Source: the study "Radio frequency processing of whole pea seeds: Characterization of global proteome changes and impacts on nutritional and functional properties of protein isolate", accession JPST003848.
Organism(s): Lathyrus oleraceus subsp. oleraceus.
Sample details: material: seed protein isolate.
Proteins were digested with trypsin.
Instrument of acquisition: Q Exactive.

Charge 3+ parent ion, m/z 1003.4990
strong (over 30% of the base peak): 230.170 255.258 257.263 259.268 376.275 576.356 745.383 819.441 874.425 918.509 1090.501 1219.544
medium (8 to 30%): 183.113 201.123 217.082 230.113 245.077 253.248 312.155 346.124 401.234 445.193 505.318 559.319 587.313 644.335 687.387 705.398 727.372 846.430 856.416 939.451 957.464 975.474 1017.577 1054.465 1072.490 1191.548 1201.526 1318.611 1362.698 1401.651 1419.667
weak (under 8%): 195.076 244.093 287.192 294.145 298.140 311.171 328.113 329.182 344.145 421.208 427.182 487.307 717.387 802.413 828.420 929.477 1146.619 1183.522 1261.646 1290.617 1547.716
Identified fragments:
183.113  internal VT-H2O
201.123  internal VT
217.082  internal TD
230.113  internal TQ
230.170  intact tag
244.093  internal NE
245.077  internal DE
287.192  b1
311.171  internal VTQ-H2O
328.113  internal ETD-H2O
329.182  internal VTQ
344.145  internal DEV
346.124  internal ETD
376.275  y1
401.234  b2
445.193  internal TDEV
487.307  y2-H2O
505.318  y2
559.319  a3
576.356  y3
587.313  b3
644.335  b4
687.387  y4-H2O
705.398  y4
717.387  a5
727.372  b5-H2O
745.383  b5
802.413  y5-NH3
819.441  y5
846.430  a6
856.416  b6-H2O
874.425  b6
918.509  y6
957.464  b7-H2O
975.474  b7
1017.577  y7
1072.490  b8-H2O
1090.501  b8
1146.619  y8
1191.548  a9
1201.526  b9-H2O
1219.544  b9
1261.646  y9
1290.617  a10
1318.611  b10
1362.698  y10
1401.651  b11-H2O
1419.667  b11
1547.716  b12
Putative peptide: [TMT6plex]-GNWGTETDEVTQVTDEVVNEAEK[TMT6plex], 99%
Modified residues: a TMT 6/10/11-plex tag on the N-terminus and a TMT 6/10/11-plex tag on K23; Formula: C122[13C]8H204N30[15N]2O49; Theoretical neutral mass: 3007.4664 Da; Mass error: +2.9 ppm; Backbone bonds with an ion: 22 of 22; Organism: Pisum sativum; Precursor neutral mass: 3007.475 Da; Residues the ladder does not order: none